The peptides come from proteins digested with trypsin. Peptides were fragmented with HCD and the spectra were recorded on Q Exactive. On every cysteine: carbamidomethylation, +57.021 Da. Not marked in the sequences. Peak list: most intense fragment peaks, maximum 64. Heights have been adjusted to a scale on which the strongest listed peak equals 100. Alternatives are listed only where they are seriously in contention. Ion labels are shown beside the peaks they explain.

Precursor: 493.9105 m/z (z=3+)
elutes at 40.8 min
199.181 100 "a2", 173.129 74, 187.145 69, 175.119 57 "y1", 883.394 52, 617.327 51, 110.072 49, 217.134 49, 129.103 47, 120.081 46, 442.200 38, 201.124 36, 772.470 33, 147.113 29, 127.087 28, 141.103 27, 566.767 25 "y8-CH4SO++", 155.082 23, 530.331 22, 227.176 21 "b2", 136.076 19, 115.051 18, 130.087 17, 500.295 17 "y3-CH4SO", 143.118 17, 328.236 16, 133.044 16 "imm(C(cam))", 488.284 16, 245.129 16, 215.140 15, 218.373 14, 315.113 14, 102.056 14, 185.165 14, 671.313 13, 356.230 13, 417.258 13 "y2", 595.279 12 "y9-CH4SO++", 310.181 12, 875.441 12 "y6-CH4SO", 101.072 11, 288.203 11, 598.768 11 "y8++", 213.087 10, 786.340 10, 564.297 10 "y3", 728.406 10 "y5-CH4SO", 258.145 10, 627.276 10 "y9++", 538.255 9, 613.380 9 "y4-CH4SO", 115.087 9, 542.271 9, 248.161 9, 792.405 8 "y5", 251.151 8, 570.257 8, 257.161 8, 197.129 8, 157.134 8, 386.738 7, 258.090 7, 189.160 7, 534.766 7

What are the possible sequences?
LLGPCM[+15.9949]DIM[+15.9949]K[+114.0429]R
How sure: 99%
Alternative assignments: none in contention

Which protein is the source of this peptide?
cAMP-dependent protein kinase type II-alpha regulatory subunit (PRKAR2A, P13861), residues 370 to 380.

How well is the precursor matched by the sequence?
Referenced to the computed m/z of 493.9087, the error is +3.6 ppm.

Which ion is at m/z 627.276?
What appears at m/z 627.276 is y9++, namely the last 9 residues (GPCMDIMKR), charge 2+.